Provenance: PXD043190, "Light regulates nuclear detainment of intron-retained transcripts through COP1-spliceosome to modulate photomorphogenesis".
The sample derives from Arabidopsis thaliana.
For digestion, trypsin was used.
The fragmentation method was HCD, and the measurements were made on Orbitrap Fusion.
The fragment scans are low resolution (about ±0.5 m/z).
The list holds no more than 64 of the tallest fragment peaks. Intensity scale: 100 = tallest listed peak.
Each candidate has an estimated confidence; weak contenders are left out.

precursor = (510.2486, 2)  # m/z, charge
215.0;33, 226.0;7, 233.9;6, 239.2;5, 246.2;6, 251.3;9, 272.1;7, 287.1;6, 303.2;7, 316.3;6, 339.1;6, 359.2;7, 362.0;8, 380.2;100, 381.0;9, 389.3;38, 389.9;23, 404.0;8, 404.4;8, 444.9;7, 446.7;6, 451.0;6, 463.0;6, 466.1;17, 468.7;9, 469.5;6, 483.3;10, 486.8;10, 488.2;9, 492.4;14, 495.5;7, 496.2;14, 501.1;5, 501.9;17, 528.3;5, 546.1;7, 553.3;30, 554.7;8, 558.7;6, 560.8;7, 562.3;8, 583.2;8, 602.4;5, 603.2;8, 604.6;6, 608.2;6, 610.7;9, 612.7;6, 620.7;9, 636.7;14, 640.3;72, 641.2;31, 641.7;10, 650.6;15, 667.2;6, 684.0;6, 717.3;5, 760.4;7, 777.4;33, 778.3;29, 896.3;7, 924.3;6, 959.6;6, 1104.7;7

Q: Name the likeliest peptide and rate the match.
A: EIHSSYAGR 99%

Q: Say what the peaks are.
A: 303.2 [y3], 553.3 [y5], 640.3 [y6], 777.4 [y7], 389.3 [y7 2+], 380.2 [b3], 717.3 [b6], 641.2 [y6 isotope]

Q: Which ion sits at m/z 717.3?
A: At m/z 717.3 the ion is b6, which denotes the first 6 residues (EIHSSY), charge 1+.